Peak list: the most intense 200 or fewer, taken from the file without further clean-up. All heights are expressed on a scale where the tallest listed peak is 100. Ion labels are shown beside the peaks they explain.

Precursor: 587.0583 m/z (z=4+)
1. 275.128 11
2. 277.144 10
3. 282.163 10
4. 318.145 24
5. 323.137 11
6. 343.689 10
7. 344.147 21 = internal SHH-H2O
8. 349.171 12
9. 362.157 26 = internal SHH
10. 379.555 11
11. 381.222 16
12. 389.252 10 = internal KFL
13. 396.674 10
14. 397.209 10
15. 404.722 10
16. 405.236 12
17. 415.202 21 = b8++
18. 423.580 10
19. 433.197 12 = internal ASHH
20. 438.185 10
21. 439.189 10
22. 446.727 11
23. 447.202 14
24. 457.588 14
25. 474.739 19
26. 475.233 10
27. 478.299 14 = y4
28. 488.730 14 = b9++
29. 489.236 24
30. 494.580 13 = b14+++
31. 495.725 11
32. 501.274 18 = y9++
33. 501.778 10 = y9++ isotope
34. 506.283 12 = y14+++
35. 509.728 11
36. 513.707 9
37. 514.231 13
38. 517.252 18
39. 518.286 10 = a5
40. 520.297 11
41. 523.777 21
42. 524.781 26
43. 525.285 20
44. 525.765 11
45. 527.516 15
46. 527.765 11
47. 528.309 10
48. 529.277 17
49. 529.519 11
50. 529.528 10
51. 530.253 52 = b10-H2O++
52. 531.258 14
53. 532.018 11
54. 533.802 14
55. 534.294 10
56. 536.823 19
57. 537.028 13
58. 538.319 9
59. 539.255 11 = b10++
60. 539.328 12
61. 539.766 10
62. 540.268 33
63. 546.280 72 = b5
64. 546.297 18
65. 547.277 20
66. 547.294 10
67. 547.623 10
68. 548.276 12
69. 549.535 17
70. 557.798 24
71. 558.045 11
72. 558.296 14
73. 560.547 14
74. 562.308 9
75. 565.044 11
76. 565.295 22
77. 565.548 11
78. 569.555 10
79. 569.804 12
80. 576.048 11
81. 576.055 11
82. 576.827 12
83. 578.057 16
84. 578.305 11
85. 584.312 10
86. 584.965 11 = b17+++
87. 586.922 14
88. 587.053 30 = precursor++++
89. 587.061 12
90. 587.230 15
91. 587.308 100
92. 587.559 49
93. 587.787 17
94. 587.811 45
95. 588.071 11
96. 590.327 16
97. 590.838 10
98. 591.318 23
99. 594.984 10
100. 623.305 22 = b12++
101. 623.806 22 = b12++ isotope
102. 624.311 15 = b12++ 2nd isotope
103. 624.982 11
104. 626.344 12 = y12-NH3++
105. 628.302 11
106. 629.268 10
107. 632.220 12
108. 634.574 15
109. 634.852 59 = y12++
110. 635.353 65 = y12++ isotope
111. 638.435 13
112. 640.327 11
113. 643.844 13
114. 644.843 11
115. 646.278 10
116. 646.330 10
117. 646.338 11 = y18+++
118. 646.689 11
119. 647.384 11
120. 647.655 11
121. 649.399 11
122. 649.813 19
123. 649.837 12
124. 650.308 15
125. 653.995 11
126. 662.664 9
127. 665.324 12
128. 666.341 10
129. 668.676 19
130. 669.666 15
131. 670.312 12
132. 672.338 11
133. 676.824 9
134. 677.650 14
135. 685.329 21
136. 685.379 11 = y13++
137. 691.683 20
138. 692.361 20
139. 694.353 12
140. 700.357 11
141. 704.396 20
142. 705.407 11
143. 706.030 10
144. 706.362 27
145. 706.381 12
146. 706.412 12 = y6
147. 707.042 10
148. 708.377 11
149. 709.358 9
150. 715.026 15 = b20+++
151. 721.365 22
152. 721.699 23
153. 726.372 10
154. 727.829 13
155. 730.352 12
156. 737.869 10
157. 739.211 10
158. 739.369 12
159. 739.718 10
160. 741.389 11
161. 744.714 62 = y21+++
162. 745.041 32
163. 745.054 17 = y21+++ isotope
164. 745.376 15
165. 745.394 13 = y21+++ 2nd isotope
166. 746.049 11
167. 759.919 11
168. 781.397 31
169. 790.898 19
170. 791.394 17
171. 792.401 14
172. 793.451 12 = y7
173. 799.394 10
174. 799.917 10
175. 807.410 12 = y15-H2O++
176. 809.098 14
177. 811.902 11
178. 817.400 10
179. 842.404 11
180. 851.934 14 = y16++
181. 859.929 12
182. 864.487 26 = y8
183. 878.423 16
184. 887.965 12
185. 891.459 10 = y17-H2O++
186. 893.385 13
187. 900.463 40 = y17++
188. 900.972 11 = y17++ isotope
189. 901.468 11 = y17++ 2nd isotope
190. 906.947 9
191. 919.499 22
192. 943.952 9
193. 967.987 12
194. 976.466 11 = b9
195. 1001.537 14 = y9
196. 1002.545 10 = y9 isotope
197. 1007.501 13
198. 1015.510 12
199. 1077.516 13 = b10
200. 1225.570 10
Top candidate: LASHHPADFTPAVHASLDKFLA (confidence 50%); else LASHHPADFTPAVHASLDKFIA (confidence 50%)
These differ only by I and L, which have the same mass.
Neutral mass: 2344.204 Da

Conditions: Species of origin: Mus musculus. Sample details: material: liver; extract: endogenous peptide extract. Digestion enzyme: none used. Data acquired on timsTOF HT.